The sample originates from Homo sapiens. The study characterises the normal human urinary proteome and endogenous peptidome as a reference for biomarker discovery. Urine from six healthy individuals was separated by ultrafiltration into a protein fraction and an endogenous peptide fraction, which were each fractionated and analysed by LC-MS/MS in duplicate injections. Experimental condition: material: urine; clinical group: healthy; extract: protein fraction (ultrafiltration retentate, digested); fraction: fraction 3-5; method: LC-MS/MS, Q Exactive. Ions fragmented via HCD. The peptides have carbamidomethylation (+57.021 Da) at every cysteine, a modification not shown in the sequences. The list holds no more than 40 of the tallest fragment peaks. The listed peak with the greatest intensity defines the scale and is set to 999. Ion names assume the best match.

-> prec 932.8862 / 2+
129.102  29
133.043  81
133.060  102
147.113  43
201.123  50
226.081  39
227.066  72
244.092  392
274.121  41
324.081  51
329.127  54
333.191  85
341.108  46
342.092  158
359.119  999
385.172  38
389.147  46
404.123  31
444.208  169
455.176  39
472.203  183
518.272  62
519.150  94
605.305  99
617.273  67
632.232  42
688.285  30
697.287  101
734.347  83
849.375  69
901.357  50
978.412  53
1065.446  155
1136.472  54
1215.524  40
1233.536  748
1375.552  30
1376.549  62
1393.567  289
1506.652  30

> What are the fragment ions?
147.113 y1, 333.191 y2, 518.272 y4, 605.305 y5, 734.347 y6, 849.375 y7, 978.412 y8, 1065.446 y9, 1233.536 y11, 617.273 y11++, 1393.567 y12, 697.287 y12++, 1506.652 y13, 244.092 b2, 359.119 b3, 472.203 b4, 632.232 b5, 129.102 y1-H2O, 1215.524 y11-H2O, 1375.552 y12-H2O, 1376.549 y12-NH3, 688.285 y12-H2O++, 226.081 b2-H2O, 227.066 b2-NH3, 341.108 b3-H2O, 342.092 b3-NH3, 455.176 b4-NH3, 444.208 a4, 274.121 int(IC), 329.127 int(CPA), 385.172 int(PASE), 389.147 int(DIC), 133.043 immonium C(cam)

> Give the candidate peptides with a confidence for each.
DQDICPASEDESGQWK (confidence 99%)

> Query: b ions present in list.
b2, b3, b4 and b5.

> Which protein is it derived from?
Glutamyl aminopeptidase (ENPEP, Q07075), residues 74 to 89.